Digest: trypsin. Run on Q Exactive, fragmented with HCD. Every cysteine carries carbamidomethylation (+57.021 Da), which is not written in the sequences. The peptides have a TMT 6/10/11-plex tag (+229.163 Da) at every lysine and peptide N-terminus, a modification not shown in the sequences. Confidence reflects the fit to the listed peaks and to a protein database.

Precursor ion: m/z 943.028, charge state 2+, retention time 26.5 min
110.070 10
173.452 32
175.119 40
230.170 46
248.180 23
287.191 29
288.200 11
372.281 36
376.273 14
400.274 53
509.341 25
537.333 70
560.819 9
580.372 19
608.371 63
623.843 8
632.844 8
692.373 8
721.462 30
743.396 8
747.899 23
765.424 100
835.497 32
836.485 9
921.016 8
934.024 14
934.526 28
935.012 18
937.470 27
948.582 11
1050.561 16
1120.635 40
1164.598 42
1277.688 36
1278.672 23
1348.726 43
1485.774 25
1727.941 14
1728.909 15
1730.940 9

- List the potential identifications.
  1. GLHAINLGDSGFTVVR | 0.99

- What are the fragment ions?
  765.424: y7; 537.333: b3; 608.371: b4; 400.274: b2; 230.170: whole tag; 1348.726: y13; 1164.598: y11; 175.119: y1; 1120.635: b9; 372.281: a2; 1277.688: y12; 835.497: b6; 721.462: b5; 287.191: b1; 934.526: prec-H2O²⁺ M+1; 937.470: y9; 1485.774: y14; 509.341: a3; 747.899: b13-H2O²⁺; 580.372: a4; 1050.561: y10; 934.024: prec-H2O²⁺; 948.582: b7; 110.070: immonium H; 560.819: b9²⁺; 623.843: b11-H2O²⁺; 632.844: b11²⁺; 743.396: y14²⁺

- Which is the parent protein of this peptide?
  Probable protein phosphatase 2C 80 (At5g66720, Q9LVQ8), residues 270 to 285.

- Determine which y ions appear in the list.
  y1, y7, y9, y10, y11, y12, y13 and y14.

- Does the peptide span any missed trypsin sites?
  None.

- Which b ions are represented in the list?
  b1, b2, b3, b4, b5, b6, b7, b9 and b11.